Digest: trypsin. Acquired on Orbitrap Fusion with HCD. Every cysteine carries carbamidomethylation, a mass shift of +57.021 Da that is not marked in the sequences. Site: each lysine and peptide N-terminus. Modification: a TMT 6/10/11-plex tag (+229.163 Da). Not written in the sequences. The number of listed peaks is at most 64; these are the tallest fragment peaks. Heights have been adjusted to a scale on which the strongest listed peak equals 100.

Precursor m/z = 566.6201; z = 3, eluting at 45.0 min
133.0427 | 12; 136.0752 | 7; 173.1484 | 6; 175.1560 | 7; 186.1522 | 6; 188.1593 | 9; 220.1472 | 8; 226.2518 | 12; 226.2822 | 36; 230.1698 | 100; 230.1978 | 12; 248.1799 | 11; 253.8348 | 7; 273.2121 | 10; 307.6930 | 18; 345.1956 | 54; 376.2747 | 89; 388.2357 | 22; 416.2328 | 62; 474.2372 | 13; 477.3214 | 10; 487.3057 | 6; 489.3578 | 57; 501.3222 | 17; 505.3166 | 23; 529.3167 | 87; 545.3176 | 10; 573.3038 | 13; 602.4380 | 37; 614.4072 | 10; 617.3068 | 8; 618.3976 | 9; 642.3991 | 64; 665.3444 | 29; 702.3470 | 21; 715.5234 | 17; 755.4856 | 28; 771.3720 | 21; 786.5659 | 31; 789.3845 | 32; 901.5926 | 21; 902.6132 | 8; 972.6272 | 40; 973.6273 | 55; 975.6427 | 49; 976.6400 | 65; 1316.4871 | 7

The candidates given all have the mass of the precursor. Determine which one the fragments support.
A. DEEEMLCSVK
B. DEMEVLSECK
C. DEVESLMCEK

Candidate C.

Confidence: near certain
Annotated peaks: immonium C(cam) = 133.0427, cleaved tag = 230.1698, b1 = 345.1956, y1 = 376.2747, b2 = 474.2372, y2-H2O = 487.3057, y2 = 505.3166, a3 = 545.3176, b3 = 573.3038, y3 = 665.3444, b4 = 702.3470, b5-H2O = 771.3720, b5 = 789.3845